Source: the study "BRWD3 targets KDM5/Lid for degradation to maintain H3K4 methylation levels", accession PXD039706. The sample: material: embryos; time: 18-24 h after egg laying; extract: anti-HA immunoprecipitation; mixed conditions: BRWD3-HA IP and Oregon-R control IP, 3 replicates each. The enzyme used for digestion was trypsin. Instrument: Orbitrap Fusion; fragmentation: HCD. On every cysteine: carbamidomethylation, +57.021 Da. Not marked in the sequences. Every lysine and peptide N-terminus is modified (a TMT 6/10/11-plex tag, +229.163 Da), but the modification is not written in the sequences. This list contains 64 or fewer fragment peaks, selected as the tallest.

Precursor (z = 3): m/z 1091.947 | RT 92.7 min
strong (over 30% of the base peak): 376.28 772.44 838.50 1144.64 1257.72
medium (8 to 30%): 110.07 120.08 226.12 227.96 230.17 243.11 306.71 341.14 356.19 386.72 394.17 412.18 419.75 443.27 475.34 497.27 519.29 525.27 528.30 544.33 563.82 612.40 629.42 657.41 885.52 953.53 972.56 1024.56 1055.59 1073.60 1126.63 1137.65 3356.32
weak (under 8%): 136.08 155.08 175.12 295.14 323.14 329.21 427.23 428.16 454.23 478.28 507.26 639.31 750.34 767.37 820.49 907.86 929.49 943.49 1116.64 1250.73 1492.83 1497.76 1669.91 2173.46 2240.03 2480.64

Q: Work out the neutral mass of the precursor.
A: 3272.819 Da, i.e. (m/z − 1.00728) × 3.

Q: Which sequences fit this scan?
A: SLNIDLSTALPGADAINQIIADPEHVK [0.99]

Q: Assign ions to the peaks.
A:
| m/z | ion |
|---|---|
| 838.50 | y5+ |
| 1257.72 | b10+ |
| 772.44 | b5+ |
| 1144.64 | b9+ |
| 376.28 | y1+ |
| 230.17 | intact tag |
| 341.14 | internal PGAD |
| 612.40 | y3+ |
| 1024.56 | y7+ |
| 1126.63 | b9-H2O+ |
| 544.33 | b3+ |
| 475.34 | y2+ |
| 412.18 | internal PGADA |
| 1137.65 | y8+ |
| 972.56 | b7+ |
| 885.52 | b6+ |
| 1073.60 | b8+ |
| 306.71 | y3++ |
| 243.11 | internal NQ |
| 657.41 | b4+ |
| 525.27 | internal PGADAI |
| 110.07 | immonium H |
| 226.12 | internal PGA |
| 1055.59 | b8-H2O+ |
| 953.53 | y6+ |
| 356.19 | internal INQ |
| 629.42 | a4+ |
| 419.75 | y5++ |
| 1250.73 | y9+ |
| 1492.83 | y11+ |
| 1116.64 | a9+ |
| 820.49 | y5-H2O+ |
| 427.23 | internal AINQ |
| 155.08 | internal PG |

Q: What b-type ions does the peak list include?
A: b3, b4, b5, b6, b7, b8, b9 and b10.